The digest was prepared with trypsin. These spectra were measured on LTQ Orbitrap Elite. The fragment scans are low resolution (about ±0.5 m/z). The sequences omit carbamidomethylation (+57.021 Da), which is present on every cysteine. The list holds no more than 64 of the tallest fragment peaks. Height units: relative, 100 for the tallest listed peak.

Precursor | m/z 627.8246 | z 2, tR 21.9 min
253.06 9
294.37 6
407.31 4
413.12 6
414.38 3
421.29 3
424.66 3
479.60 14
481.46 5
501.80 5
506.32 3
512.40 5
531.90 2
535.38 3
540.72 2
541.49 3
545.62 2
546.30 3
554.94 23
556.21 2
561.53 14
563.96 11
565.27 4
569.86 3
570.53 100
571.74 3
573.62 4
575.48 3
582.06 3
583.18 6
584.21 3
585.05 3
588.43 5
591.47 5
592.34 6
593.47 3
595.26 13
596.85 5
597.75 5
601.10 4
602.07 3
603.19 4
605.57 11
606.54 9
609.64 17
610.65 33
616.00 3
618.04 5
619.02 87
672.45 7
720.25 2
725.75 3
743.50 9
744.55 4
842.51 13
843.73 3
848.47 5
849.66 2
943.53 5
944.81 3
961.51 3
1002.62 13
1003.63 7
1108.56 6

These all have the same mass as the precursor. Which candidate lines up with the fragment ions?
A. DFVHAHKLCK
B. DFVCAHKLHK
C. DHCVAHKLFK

Option C.

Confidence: 99%
Peak annotations: b2 at 253.06; y3 at 407.31; b3 at 413.12; y8++ at 501.80; y4 at 535.38; b9++ at 554.94; b5-H2O at 565.27; y9++ at 570.53; b5 at 583.18; precursor-H2O++ at 619.02; y5 at 672.45; b6 at 720.25; y6 at 743.50; y6 M+1 at 744.55; y7 at 842.51; b7 at 848.47; b7 M+1 at 849.66; b8-H2O at 943.53; b8 at 961.51; y8 at 1002.62; y8 M+1 at 1003.63; b9 at 1108.56